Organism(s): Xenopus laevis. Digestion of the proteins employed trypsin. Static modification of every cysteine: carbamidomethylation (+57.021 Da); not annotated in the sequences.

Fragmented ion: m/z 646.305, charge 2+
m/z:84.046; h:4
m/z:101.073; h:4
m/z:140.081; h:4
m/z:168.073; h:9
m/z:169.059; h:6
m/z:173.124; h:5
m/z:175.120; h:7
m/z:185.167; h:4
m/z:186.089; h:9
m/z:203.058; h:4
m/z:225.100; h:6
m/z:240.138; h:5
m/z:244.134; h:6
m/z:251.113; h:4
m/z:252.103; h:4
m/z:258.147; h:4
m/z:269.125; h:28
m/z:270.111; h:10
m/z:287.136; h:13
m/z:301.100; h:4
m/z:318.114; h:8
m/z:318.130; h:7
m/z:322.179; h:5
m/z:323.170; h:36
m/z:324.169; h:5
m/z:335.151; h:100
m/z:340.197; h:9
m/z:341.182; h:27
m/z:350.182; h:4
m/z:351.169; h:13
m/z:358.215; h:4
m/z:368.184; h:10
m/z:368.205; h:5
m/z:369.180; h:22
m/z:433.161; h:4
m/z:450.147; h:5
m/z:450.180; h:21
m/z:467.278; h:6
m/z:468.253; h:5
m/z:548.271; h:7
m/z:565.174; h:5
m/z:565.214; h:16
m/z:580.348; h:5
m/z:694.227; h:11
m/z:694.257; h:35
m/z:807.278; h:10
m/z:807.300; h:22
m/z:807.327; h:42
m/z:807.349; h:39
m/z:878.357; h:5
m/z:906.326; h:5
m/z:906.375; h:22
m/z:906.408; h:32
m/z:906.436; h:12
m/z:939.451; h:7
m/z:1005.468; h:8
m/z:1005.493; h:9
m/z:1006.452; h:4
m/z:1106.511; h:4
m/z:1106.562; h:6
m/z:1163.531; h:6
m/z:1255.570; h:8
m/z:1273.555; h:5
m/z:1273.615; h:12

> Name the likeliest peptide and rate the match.
QGTVVIEDDCR (prob. 0.99)

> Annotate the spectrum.
| m/z | ion |
|---|---|
| 175.12 | y1 |
| 335.15 | y2 |
| 450.18 | y3 |
| 565.21 | y4 |
| 694.26 | y5 |
| 807.33 | y6 |
| 906.41 | y7 |
| 1005.47 | y8 |
| 1106.51 | y9 |
| 1163.53 | y10 |
| 186.09 | b2 |
| 287.14 | b3 |
| 318.13 | y2-NH3 |
| 433.16 | y3-NH3 |
| 168.07 | b2-H2O |
| 169.06 | b2-NH3 |
| 269.13 | b3-H2O |
| 270.11 | b3-NH3 |
| 368.18 | b4-H2O |
| 369.18 | b4-NH3 |
| 467.28 | b5-H2O |
| 468.25 | b5-NH3 |
| 580.35 | b6-H2O |
| 939.45 | b9-H2O |
| 101.07 | a1 |
| 240.14 | int GTV-H2O |
| 258.15 | int GTV |
| 84.05 | immonium E-H2O |